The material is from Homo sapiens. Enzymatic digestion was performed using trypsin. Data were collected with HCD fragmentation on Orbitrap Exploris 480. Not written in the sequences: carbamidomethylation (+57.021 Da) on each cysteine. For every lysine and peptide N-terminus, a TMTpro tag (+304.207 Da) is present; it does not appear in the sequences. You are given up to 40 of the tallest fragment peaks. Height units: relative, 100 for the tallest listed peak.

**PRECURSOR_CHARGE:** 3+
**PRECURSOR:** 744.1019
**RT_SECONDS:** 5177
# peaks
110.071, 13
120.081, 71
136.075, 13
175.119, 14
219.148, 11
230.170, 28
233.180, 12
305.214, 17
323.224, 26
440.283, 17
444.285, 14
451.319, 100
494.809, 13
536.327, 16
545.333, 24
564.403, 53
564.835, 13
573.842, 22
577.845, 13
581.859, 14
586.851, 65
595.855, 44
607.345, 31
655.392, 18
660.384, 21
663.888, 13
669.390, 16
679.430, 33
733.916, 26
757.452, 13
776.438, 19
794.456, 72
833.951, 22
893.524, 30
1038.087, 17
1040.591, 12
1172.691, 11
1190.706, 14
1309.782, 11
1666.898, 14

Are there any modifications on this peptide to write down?
No.

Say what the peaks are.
{"y1 +K": 451.319, "y2 +I": 564.403, "y3 +D": 679.430, "y4 +D": 794.456, "y5 +V": 893.524, "y6 +F": 1040.591, "b5^2+": 444.285, "b6^2+ +T": 494.809, "b7^2+ +T": 545.333, "b8 +T": 1190.706, "b8^2+": 595.855, "b9^2+ +F": 669.390, "b11^2+ +VD": 776.438, "b12 +D": 1666.898, "b12^2+": 833.951, "b4-17": 757.452, "b7-18^2+": 536.327, "b8-18": 1172.691, "b8-18^2+": 586.851, "b9-18^2+": 660.384, "imm(F)": 120.081, "intact tag": 305.214}

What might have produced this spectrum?
RDVVLTTTFVDDIK
Est. probability: 99%

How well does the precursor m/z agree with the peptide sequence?
Using the theoretical m/z of 744.1028, one obtains an error of -1.2 ppm.

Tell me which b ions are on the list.
b5, b6, b7, b8, b9, b11 and b12.

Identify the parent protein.
Complement component C9 (C9, P02748), residues 311 to 324.